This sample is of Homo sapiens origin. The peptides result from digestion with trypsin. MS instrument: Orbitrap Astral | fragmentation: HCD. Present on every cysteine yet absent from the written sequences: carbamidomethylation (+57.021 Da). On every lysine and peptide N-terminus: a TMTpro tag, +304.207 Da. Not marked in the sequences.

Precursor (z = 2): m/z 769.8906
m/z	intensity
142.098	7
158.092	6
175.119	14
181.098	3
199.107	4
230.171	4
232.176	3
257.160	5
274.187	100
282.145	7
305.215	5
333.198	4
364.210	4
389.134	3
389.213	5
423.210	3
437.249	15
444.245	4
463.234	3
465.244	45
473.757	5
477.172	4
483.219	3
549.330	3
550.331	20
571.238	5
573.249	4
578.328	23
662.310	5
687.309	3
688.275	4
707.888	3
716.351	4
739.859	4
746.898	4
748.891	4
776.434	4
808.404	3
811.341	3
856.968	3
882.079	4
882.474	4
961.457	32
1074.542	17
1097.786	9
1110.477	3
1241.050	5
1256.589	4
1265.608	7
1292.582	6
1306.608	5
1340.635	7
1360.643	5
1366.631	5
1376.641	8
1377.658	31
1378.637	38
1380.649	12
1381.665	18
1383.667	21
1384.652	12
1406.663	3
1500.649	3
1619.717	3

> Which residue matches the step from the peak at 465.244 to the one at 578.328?
Here the gap is 113.084, a match for leucine or isoleucine (L/I) with its residue mass of 113.084.

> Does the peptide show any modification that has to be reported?
Modifications to report: none.

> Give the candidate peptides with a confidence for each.
CIPTTSGEDVR (confidence 99%)

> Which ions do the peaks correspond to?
[(274.19, "y2"), (465.24, "b1"), (961.46, "y9"), (578.33, "b2"), (550.33, "a2"), (1074.54, "y10"), (437.25, "a1"), (175.12, "y1"), (1265.61, "b9"), (158.09, "y1-NH3"), (305.22, "whole tag"), (389.21, "y3"), (662.31, "y6"), (257.16, "y2-NH3"), (573.25, "internal PTTSGE"), (776.43, "b4"), (199.11, "internal PT"), (181.10, "internal PT-H2O")]

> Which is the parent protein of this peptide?
Utrophin (UTRN, P46939), residues 3117 to 3127.

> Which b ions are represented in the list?
b1, b2, b4 and b9.

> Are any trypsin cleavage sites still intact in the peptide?
Zero.

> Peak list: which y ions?
y1, y2, y3, y6, y9 and y10.